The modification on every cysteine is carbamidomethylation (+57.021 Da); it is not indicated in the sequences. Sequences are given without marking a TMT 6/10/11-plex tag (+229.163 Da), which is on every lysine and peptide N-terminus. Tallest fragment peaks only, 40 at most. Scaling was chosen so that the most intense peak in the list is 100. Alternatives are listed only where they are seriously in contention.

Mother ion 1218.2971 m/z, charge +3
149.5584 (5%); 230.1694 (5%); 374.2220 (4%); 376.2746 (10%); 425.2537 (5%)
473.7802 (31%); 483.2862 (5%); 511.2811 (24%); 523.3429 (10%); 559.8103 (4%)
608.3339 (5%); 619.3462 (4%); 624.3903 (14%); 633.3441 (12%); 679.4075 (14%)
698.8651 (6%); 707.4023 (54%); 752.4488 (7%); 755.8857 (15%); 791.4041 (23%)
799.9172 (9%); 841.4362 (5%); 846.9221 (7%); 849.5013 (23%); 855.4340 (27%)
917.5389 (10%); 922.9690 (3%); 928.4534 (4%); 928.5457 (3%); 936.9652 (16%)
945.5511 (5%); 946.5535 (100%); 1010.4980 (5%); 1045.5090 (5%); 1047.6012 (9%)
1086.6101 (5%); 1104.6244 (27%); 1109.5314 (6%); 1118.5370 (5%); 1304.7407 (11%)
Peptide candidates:
  GSHPVPISNFMNAQYFSEISLGTPPQTFK (99%)
Matched intensity: 94%; Neutral mass: 3651.869 Da; Order not fixed by the main ion series: G1-S2, P6-I7, S8-N9, S17-E18, S20-L21
Assignments: 376.2746 -> y1, 523.3429 -> y2, 624.3903 -> y3, 752.4488 -> y4, 849.5013 -> y5, 425.2537 -> y5++, 946.5535 -> y6, 473.7802 -> y6++, 1047.6012 -> y7, 1104.6244 -> y8, 1304.7407 -> y10, 374.2220 -> b2, 511.2811 -> b3, 608.3339 -> b4, 707.4023 -> b5, 917.5389 -> b7, 559.8103 -> b9++, 633.3441 -> b10++, 698.8651 -> b11++, 755.8857 -> b12++, 791.4041 -> b13++, 855.4340 -> b14++, 936.9652 -> b15++, 1010.4980 -> b16++, 1118.5370 -> b18++, 928.5457 -> y6-H2O, 1086.6101 -> y8-H2O, 846.9221 -> b14-NH3++, 928.4534 -> b15-NH3++, 1045.5090 -> b17-NH3++, 1109.5314 -> b18-H2O++, 483.2862 -> a3, 679.4075 -> a5, 230.1694 -> tag ion

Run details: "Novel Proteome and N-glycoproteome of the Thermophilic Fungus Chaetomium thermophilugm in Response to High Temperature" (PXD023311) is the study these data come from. This one is from Thermochaetoides thermophila. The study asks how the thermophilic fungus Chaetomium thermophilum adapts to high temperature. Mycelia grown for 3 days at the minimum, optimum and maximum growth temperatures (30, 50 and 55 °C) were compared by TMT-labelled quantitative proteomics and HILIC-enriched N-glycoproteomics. Conditions of this sample: strain: CGMCC 3.17990; material: mycelium; medium: CCM medium; time: 3 days growth; temperature: 30, 50 and 55 °C mixed in one TMT set; fraction: 5. The enzyme used for digestion was trypsin. Tandem mass spectra were obtained on Q Exactive Plus by means of HCD fragmentation.